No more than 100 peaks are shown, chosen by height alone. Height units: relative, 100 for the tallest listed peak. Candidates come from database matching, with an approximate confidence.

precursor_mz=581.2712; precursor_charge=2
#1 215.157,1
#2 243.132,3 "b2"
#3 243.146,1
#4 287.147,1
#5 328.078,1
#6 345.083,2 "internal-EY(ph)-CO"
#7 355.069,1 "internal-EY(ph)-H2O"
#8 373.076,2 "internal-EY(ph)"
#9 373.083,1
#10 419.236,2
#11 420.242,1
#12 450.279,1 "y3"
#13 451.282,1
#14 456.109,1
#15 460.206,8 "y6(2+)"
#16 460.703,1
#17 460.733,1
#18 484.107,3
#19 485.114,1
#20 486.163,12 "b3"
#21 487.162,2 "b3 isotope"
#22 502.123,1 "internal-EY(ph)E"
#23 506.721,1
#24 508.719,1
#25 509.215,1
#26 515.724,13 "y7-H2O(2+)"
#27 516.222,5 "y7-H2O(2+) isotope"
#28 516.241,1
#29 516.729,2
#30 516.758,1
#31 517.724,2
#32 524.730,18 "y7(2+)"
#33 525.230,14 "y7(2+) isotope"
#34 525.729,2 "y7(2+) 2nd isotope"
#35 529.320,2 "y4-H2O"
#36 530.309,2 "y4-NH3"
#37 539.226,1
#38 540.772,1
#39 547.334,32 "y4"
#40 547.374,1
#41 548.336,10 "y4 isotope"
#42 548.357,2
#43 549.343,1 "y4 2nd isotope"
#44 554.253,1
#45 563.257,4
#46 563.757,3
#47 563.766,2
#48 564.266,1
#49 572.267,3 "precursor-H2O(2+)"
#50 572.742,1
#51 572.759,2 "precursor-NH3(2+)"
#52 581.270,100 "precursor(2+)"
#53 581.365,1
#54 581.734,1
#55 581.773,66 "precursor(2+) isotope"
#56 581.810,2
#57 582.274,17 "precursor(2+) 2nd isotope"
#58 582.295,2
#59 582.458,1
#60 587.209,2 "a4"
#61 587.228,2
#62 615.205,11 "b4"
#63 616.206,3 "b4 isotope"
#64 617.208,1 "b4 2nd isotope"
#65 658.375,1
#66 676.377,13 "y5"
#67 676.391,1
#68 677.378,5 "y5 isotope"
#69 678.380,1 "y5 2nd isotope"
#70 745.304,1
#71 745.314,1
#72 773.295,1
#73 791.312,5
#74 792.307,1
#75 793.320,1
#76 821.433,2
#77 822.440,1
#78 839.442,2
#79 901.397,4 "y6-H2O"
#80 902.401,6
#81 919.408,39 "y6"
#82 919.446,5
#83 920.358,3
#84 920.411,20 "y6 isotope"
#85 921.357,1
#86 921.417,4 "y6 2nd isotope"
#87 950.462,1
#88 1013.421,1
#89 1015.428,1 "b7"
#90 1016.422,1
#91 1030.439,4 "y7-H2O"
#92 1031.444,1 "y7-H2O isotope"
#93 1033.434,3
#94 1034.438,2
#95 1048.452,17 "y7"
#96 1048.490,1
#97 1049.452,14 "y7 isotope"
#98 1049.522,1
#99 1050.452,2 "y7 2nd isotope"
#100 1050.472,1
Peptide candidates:
1. IEY(ph)EPFRK	99%
Theoretical neutral mass: 1160.5267 Da | Matched intensity: 83% | Bond coverage: 6 of 7 | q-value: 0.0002 | Taxon: Homo sapiens | Order not shown by the fragments: F6-R7

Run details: Sample source (organism): Homo sapiens. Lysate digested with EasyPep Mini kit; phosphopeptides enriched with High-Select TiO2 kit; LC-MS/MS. Sample details: strain: HEK293T; material: cell lysate; extract: TiO2 phosphopeptide enrichment. Digestion was done with trypsin.